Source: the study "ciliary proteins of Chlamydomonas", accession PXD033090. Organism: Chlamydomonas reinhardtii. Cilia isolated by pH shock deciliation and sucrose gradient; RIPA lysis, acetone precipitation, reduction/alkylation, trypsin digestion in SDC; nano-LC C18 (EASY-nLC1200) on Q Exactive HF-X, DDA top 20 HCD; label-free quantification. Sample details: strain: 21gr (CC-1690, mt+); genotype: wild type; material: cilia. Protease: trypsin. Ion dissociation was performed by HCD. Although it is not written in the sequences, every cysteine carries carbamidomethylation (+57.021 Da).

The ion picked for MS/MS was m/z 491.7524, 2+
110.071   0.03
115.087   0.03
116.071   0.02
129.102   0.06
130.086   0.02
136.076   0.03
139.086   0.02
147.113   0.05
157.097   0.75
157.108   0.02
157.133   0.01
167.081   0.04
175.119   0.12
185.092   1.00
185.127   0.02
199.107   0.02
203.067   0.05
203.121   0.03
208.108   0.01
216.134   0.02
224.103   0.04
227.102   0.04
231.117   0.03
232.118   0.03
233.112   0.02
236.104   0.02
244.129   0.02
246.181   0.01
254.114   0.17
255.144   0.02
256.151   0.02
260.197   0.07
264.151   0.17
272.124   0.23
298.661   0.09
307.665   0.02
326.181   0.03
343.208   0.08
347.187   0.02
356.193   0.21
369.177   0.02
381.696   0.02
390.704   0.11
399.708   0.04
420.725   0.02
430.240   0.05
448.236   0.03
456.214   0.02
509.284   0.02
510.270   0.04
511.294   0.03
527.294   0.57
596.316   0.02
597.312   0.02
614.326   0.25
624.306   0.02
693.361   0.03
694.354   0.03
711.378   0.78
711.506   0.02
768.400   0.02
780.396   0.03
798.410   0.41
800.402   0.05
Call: SPSPSPSPAR
ID confidence: very high, 99%
Other contenders: none close
PTMs: none
Precursor error: +2.3 ppm
Cleavages seen: 8 of 9
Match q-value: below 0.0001
Source protein: Uncharacterized protein (CHLRE_02g091900v5, A0A2K3E1D8)
Protein positions: 641-650
Species: Chlamydomonas reinhardtii
Observed mass: 981.490 Da
Peak annotations: 157.10 (a2); 157.11 (y1-H2O); 167.08 (b2-H2O); 175.12 (y1); 185.09 (b2); 244.13 (a3); 254.11 (b3-H2O); 255.14 (y5-H2O++); 264.15 (y5++); 272.12 (b3); 298.66 (y6-H2O++); 307.67 (y6++); 326.18 (y3-NH3); 343.21 (y3); 347.19 (y7-H2O++); 356.19 (y7++); 369.18 (b4); 390.70 (y8-H2O++); 399.71 (y8++); 430.24 (y4); 448.24 (y9++); 509.28 (y5-H2O); 510.27 (y5-NH3); 527.29 (y5); 596.32 (y6-H2O); 614.33 (y6); 693.36 (y7-H2O); 694.35 (y7-NH3); 711.38 (y7); 780.40 (y8-H2O); 798.41 (y8)